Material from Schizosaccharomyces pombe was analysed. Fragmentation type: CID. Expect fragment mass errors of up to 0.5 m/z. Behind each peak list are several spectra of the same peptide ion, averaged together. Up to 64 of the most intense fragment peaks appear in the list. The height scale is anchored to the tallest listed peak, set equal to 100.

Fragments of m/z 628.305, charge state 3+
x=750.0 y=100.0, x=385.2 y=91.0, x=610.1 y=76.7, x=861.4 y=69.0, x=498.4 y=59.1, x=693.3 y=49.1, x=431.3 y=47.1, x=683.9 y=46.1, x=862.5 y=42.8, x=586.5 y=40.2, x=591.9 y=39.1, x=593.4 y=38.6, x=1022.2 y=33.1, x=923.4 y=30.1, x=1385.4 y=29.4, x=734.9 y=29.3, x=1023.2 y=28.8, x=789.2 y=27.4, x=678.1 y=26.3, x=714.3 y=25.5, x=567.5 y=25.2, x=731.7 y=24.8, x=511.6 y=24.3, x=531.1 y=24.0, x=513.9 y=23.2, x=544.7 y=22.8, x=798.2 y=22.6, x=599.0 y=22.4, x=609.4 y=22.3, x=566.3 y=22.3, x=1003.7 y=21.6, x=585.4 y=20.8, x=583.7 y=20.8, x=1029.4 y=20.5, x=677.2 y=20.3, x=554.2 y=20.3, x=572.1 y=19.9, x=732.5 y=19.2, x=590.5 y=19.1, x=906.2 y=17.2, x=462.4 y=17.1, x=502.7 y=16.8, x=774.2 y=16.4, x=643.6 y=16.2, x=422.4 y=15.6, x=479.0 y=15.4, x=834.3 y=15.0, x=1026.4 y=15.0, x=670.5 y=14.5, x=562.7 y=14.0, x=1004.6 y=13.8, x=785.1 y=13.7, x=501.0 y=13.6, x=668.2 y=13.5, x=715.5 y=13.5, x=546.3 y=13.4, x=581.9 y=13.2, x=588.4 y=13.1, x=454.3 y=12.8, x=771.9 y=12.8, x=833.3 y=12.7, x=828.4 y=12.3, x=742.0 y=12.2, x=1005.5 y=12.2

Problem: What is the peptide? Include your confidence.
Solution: DTANEFNMVFSEIPLR
P(correct): 99%

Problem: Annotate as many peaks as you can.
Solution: [(385.2, "y3"), (431.3, "y7 2+"), (462.4, "b8 2+"), (498.4, "y4"), (502.7, "b9-H2O 2+"), (511.6, "b9 2+"), (531.1, "b5"), (546.3, "y9 2+"), (585.4, "b10 2+"), (677.2, "y11 2+"), (678.1, "b6"), (693.3, "b12 2+"), (714.3, "y6"), (750.0, "b13 2+"), (774.2, "b7-H2O"), (798.2, "b14 2+ or y13 2+"), (834.3, "y14 2+"), (861.4, "y7"), (862.5, "y7 13C"), (923.4, "b8"), (1022.2, "b9"), (1385.4, "b12")]

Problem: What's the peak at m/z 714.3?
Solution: The peak at m/z 714.3 is the ion y6, which here means the last 6 residues (SEIPLR), charge 1+.

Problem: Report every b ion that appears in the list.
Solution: b5, b6, b8, b9, b10, b12 and b13.